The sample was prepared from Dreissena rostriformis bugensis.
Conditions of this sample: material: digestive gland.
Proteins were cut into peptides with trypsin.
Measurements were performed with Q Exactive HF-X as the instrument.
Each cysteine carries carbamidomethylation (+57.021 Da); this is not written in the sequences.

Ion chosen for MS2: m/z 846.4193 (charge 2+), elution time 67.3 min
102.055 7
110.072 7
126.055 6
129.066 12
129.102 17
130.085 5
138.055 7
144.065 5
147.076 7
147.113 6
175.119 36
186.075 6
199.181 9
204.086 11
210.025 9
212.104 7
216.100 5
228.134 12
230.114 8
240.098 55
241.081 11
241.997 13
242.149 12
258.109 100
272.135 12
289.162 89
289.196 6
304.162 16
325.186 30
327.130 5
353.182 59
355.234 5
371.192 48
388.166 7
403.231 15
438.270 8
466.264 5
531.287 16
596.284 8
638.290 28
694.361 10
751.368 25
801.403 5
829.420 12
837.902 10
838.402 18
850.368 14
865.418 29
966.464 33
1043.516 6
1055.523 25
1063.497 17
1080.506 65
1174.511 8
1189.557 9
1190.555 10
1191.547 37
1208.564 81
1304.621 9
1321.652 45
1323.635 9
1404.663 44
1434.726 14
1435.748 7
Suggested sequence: EQIIQNTNGYQVER (99%)
Formula: C71H114N22O26
Calculated monoisotopic mass: 1690.8275 Da
Precursor error: -2.0 ppm
Backbone bonds with an ion: 11 of 13
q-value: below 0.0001
Source protein: CD109 antigen (DPMN_173336, A0A9D4E4W8)
Protein positions: 25-38
Precursor neutral mass: 1690.824 Da
Fragment annotation:
102.055	a1
175.119	y1
216.100	internal NT
228.134	internal QV
230.114	a2
240.098	b2-H2O
241.081	b2-NH3
242.149	internal QI
258.109	b2
304.162	y2
353.182	b3-H2O
355.234	internal QII
371.192	b3
403.231	y3
466.264	b4-H2O
531.287	y4
751.368	y6
837.902	parent-NH3^2
838.402	parent-NH3^2 isotope
865.418	y7
966.464	y8
1080.506	y9
1190.555	y10-H2O
1191.547	y10-NH3
1208.564	y10
1304.621	y11-NH3
1321.652	y11
1434.726	y12